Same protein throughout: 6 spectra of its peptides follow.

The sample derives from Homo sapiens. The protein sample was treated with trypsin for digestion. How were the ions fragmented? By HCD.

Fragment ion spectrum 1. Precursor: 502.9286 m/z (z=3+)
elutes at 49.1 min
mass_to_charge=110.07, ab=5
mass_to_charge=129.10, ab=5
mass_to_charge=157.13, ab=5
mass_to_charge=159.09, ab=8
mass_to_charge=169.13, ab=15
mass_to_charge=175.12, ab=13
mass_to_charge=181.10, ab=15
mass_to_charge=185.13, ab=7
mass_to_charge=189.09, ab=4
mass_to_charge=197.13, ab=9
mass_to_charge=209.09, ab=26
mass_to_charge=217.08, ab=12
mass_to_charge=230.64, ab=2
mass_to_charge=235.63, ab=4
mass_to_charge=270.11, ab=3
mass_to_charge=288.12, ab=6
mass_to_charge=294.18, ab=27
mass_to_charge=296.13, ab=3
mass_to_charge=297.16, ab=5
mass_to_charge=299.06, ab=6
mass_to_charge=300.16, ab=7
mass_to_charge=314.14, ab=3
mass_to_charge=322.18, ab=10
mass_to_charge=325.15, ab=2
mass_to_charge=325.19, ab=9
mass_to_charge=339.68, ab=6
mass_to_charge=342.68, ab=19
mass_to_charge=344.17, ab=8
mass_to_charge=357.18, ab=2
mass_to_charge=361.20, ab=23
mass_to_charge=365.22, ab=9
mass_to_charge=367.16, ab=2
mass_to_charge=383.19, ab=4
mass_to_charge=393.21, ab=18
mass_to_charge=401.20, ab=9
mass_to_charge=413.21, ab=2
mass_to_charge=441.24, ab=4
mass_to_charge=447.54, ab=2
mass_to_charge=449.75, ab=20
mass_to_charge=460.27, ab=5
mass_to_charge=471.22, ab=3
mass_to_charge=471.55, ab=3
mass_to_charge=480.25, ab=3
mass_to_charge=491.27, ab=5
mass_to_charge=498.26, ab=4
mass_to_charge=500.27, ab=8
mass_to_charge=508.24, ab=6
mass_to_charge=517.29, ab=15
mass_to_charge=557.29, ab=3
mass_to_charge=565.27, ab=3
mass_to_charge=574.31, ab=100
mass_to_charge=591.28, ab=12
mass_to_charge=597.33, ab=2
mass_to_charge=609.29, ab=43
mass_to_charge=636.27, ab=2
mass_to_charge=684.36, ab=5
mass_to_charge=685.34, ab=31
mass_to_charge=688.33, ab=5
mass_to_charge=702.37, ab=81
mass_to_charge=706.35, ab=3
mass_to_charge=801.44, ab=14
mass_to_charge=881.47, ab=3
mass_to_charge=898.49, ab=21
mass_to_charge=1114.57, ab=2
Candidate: [Gln->pyro-Glu]-QPLADTPVQGGVWR
Match confidence: 0.99
Fragment assignments:
y5: 574.31
y6: 702.37
b6: 609.29
y6-NH3: 685.34
a3: 294.18
b2: 209.09
y2: 361.20
y8: 898.49
y8^2+: 449.75
b4: 393.21
a2: 181.10
PV-CO internal: 169.13
y4: 517.29
y7: 801.44
y1: 175.12
b6-H2O: 591.28
DT internal: 217.08
b3: 322.18
PV internal: 197.13
LADT internal: 401.20
PVQ internal: 325.19
a4: 365.22
y2-NH3: 344.17
Imm-W: 159.09
y9^2+: 500.27
LAD internal: 300.16
LA internal: 185.13
ADT internal: 288.12
b5: 508.24
LA-CO internal: 157.13
b7-H2O: 688.33
y9-H2O^2+: 491.27
y3: 460.27
PLADT internal: 498.26
y8-NH3^2+: 441.24
DT-CO internal: 189.09
a5: 480.25
ADT-H2O internal: 270.11
y5-NH3: 557.29
y8-NH3: 881.47
DTP-H2O internal: 296.13
b7: 706.35
DTP internal: 314.14
y10: 1114.57
y3^2+: 230.64

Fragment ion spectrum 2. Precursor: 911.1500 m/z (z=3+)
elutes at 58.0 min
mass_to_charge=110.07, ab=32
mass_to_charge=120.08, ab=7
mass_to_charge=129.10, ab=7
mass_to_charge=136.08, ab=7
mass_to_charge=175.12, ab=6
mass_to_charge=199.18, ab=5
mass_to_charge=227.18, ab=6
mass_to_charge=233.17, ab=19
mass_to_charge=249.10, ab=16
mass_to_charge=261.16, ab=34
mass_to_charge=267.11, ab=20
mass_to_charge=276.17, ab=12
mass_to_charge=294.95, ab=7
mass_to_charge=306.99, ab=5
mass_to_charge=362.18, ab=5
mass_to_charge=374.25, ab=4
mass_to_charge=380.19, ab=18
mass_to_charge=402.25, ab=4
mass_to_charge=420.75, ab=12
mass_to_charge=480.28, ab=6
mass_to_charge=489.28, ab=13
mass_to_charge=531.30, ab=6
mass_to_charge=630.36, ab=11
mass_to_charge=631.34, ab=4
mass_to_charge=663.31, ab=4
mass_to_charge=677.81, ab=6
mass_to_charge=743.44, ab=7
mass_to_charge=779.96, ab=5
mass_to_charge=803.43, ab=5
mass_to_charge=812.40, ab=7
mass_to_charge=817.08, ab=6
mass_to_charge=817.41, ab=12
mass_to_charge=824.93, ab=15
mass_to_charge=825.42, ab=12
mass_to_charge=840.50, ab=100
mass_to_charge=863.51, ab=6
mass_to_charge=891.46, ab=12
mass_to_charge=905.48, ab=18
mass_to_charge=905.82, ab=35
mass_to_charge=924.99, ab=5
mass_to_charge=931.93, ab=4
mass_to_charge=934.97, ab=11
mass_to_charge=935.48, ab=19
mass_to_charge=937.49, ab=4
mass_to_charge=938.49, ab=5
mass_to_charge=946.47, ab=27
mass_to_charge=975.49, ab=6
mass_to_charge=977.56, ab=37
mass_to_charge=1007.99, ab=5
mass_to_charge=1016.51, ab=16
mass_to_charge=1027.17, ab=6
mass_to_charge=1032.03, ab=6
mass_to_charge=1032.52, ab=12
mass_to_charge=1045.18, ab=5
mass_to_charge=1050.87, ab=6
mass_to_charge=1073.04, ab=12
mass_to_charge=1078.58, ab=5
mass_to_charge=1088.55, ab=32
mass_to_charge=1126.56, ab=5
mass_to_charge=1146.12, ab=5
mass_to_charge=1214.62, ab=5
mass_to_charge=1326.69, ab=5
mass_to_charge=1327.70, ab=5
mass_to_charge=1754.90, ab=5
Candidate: LGRLFLYSFNDNNSIHPLVEVQR
Match confidence: 0.99
Fragment assignments:
y7: 840.50
y8: 977.56
precursor-NH3^3+ M+1: 905.82
LF internal: 261.16
Imm-H: 110.07
b16^2+: 946.47
LF-CO internal: 233.17
y16^2+ M+1: 935.48
precursor-NH3^3+: 905.48
y17^2+: 1016.51
y8^2+: 489.28
y7^2+: 420.75
y15^2+: 891.46
y18^2+: 1073.04
y16^2+: 934.97
y5: 630.36
Imm-F: 120.08
b14-H2O^2+: 812.40
y6: 743.44
Imm-Y: 136.08
b7: 863.51
y8-H2O^2+: 480.28
y1: 175.12
y4: 531.30
b11 M+1: 1327.70
b11: 1326.69
y17-NH3^2+: 1007.99
b15: 1754.90
y3: 402.25
LFL internal: 374.25

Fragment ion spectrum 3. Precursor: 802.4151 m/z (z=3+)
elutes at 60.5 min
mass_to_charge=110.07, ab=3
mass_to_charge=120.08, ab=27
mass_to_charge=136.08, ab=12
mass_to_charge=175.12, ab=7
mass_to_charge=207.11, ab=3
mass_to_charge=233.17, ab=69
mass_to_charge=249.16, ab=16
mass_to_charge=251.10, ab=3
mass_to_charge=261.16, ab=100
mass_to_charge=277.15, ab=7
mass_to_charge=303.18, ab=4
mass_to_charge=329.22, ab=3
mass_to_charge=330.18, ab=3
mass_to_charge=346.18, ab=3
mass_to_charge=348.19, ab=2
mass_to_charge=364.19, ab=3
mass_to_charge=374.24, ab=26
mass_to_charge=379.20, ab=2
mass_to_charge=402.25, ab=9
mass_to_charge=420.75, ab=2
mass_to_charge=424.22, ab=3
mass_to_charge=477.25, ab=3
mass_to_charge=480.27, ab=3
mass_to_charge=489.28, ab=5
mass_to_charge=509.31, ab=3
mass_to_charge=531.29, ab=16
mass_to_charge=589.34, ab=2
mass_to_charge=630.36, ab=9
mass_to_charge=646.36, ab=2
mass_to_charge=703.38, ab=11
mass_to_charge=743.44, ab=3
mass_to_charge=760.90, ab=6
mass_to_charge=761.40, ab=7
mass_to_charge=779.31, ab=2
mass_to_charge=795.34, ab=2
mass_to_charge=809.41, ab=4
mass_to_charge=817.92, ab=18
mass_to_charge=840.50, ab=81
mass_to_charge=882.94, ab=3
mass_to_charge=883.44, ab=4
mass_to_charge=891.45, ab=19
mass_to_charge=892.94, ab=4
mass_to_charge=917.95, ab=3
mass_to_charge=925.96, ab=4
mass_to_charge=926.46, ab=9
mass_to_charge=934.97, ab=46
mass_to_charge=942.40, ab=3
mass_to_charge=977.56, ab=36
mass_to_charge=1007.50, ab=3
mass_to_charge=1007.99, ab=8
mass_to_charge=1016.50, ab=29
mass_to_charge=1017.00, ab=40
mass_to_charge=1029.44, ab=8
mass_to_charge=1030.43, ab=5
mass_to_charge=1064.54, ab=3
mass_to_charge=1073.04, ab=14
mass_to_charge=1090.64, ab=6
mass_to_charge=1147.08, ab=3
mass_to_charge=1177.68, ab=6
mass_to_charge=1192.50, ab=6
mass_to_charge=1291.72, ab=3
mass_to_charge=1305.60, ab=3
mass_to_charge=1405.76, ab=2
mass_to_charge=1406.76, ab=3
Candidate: LFLYSFNDNNSIHPLVEVQR
Match confidence: 0.99
Fragment assignments:
b2: 261.16
y7: 840.50
a2: 233.17
y16^2+: 934.97
y17^2+ M+1: 1017.00
y8: 977.56
y17^2+: 1016.50
Imm-F: 120.08
b3: 374.24
y15^2+: 891.45
y14^2+: 817.92
LY-CO internal: 249.16
y4: 531.29
y18^2+: 1073.04
Imm-Y: 136.08
y12^2+: 703.38
y16-NH3^2+: 926.46
y3: 402.25
y5: 630.36
y17-NH3^2+: 1007.99
y13^2+ M+1: 761.40
LY internal: 277.15
y1: 175.12
y13^2+: 760.90
y10: 1177.68
y9: 1090.64
y8^2+: 489.28
y2: 303.18
y15-NH3^2+ M+1: 883.44
y14-NH3^2+: 809.41
y16-H2O^2+: 925.96
y8-H2O^2+: 480.27
y15-NH3^2+: 882.94
LYS internal: 364.19
FLY internal: 424.22
y11: 1291.72
y17-H2O^2+: 1007.50
Imm-H: 110.07
YS internal: 251.10
LYS-H2O internal: 346.18
y6: 743.44
y12 M+1: 1406.76
y11^2+: 646.36
y12: 1405.76
y10^2+: 589.34
y7^2+: 420.75

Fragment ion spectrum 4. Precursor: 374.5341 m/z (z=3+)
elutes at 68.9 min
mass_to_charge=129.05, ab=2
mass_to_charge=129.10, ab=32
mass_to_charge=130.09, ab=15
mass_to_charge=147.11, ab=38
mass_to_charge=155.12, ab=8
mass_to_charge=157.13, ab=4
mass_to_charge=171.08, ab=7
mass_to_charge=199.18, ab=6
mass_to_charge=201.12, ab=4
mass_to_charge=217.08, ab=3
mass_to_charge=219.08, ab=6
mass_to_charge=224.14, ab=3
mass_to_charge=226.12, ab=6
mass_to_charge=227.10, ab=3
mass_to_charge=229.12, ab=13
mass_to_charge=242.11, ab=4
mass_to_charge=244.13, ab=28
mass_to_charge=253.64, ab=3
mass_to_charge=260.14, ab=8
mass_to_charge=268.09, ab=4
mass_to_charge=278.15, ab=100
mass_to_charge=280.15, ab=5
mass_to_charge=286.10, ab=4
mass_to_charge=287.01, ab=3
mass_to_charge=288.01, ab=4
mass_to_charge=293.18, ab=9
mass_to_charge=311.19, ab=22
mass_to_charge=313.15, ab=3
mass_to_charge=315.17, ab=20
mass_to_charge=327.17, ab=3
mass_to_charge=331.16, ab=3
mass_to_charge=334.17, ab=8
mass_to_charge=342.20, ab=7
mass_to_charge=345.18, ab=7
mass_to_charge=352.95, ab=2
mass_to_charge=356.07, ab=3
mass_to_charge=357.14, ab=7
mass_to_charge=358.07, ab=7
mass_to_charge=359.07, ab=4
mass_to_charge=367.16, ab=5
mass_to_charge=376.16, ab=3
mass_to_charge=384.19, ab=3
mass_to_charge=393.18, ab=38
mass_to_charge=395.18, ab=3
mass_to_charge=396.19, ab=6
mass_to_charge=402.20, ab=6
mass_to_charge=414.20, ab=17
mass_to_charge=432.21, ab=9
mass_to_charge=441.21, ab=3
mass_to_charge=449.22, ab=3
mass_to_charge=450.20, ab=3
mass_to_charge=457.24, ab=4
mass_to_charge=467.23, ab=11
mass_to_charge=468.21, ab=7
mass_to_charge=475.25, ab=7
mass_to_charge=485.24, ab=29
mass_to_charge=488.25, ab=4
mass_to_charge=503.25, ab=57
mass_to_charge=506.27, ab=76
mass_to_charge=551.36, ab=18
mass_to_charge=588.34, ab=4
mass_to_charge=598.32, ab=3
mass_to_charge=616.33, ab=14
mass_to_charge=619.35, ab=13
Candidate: KDTSAILDMK
Match confidence: 0.99
Fragment assignments:
y2: 278.15
y4: 506.27
b5: 503.25
y3: 393.18
y1: 147.11
y1-H2O: 129.10
b5-H2O: 485.24
b2: 244.13
b4-H2O: 414.20
y1-NH3: 130.09
b6: 616.33
LD internal: 229.12
y5: 619.35
b4: 432.21
y2-H2O: 260.14
ILD internal: 342.20
b3: 345.18
a5: 475.25
b2-H2O: 226.12
a6: 588.34
LD-CO internal: 201.12
y4-H2O: 488.25
b6-H2O: 598.32
y4^2+: 253.64
DT internal: 217.08
b3-H2O: 327.17
y3-NH3: 376.16
b2-NH3: 227.10

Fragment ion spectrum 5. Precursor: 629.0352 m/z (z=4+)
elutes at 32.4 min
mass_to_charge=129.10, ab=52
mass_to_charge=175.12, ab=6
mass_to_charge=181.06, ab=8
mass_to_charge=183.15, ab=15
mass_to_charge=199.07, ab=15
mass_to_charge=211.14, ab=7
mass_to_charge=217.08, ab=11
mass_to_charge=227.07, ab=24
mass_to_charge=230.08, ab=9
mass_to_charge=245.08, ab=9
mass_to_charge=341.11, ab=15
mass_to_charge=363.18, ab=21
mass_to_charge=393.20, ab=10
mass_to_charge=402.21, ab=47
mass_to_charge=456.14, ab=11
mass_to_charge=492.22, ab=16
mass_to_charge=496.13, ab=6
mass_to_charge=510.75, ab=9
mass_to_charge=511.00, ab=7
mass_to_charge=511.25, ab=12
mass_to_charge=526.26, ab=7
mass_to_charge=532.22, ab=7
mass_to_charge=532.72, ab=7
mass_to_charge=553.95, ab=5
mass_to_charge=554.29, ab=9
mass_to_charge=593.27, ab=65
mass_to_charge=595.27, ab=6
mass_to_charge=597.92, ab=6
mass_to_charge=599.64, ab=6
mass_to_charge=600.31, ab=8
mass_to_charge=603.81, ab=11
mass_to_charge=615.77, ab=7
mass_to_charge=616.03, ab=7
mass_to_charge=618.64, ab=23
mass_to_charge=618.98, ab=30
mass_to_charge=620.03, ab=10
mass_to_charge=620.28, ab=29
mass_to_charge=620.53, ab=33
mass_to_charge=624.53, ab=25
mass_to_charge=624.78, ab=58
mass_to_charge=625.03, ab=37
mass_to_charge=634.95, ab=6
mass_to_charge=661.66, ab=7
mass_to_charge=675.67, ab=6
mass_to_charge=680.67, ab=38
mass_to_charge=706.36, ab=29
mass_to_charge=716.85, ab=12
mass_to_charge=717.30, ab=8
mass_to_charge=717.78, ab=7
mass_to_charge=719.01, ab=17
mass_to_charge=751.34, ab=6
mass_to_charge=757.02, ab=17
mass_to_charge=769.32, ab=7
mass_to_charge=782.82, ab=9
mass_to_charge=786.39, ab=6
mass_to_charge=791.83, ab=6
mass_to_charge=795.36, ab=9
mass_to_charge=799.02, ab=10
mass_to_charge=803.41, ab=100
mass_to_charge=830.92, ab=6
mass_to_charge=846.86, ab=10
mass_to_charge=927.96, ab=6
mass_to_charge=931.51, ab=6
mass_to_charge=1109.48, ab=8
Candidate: EDNDGEGHARPQ[Deamidated]SGMKPLTEGMR
Match confidence: 0.98
Fragment assignments:
y7: 803.41
y5: 593.27
precursor-NH3^4+: 624.78
y7^2+: 402.21
y19^3+: 680.67
precursor-NH3^4+ M+1: 625.03
y17^3+ M+1: 618.98
y6: 706.36
precursor-H2O^4+: 624.53
b2-H2O: 227.07
y17^3+: 618.64
y3: 363.18
y20^3+: 719.01
y21^3+: 757.02
y4: 492.22
b3-H2O: 341.11
PL-CO internal: 183.15
y13^2+: 716.85
y11^2+: 603.81
a2: 217.08
b4-H2O: 456.14
y7-H2O^2+: 393.20
b16-H2O^2+: 846.86
y15^3+ M+1: 554.29
DN internal: 230.08
y22^3+: 795.36
b2: 245.08
b14-H2O^2+: 717.30
b10-H2O^2+ M+1: 532.72
PL internal: 211.14
b10-H2O^2+: 532.22
b14-NH3^2+: 717.78
y18^3+: 661.66
y16^3+: 599.64
y1: 175.12
y8: 931.51
y15^3+: 553.95

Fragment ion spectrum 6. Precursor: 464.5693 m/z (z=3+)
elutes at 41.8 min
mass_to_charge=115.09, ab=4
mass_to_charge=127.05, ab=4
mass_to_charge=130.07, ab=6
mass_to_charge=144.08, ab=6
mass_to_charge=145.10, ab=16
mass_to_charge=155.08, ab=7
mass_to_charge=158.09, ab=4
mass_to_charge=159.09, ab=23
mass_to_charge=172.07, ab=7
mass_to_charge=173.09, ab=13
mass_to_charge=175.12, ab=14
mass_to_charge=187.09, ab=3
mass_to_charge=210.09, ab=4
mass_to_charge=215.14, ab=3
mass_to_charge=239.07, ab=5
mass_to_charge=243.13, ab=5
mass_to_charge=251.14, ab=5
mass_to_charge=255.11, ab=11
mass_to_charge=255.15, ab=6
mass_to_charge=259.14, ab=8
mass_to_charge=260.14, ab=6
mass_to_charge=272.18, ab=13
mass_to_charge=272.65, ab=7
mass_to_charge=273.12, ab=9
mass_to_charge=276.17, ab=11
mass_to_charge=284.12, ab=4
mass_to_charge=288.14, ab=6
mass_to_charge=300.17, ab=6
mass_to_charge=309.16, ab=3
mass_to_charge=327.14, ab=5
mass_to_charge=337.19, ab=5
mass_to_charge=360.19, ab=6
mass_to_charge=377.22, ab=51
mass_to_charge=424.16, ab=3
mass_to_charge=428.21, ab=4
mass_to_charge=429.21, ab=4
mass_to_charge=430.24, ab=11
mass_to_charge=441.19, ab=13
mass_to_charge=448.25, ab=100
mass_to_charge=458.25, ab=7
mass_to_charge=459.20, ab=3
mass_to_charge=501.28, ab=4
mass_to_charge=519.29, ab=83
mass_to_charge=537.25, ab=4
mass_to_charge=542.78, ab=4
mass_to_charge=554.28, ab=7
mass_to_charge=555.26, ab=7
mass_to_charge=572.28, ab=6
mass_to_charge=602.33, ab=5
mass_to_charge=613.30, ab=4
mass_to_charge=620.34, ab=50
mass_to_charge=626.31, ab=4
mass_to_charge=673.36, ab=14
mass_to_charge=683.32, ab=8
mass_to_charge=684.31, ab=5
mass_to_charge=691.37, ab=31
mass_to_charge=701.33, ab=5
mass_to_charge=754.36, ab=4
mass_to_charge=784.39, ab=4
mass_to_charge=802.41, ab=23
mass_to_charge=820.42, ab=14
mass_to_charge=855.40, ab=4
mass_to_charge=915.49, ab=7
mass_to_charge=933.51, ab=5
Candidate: NGTWLQ[Deamidated]ATAATTR
Match confidence: 0.99
Fragment assignments:
y4: 448.25
y5: 519.29
y3: 377.22
y6: 620.34
y7: 691.37
Imm-W: 159.09
y8-H2O: 802.41
AT-CO internal: 145.10
y7-H2O: 673.36
y8: 820.42
y1: 175.12
AT internal: 173.09
WL-CO internal: 272.18
b4-H2O: 441.19
b3-H2O: 255.11
y2: 276.17
y4-H2O: 430.24
b3: 273.12
y2-NH3: 259.14
b6-H2O: 683.32
b5-H2O: 554.28
y9-H2O: 915.49
b2: 172.07
b5-NH3: 555.26
y9-H2O^2+: 458.25
AT-H2O internal: 155.08
y3-NH3: 360.19
TW-CO internal: 260.14
WL internal: 300.17
TW internal: 288.14
b5: 572.28
a2: 144.08
y7-H2O^2+: 337.19
b6-NH3: 684.31
y5-H2O^2+: 251.14
y6-H2O: 602.33
LQ[Deamidated] internal: 243.13
b6: 701.33
y9: 933.51
b7-H2O: 754.36
WLQ[Deamidated] internal: 429.21
y5-H2O: 501.28
y1-NH3: 158.09
b8-H2O: 855.40
b4: 459.20
LQ[Deamidated]-CO internal: 215.14

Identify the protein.
Diphthine methyltransferase (DPH7, Q9BTV6).

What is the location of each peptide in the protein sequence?
LGRLFLYSFNDNNSIHPLVEVQR (63-85), LFLYSFNDNNSIHPLVEVQR (66-85), KDTSAILDMK (86-95), QPLADTPVQGGVWR (274-287), EDNDGEGHARPQSGMKPLTEGMR (382-404), NGTWLQATAATTR (406-418).

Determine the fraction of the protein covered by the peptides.
A total of 83 of 452 residues (18%).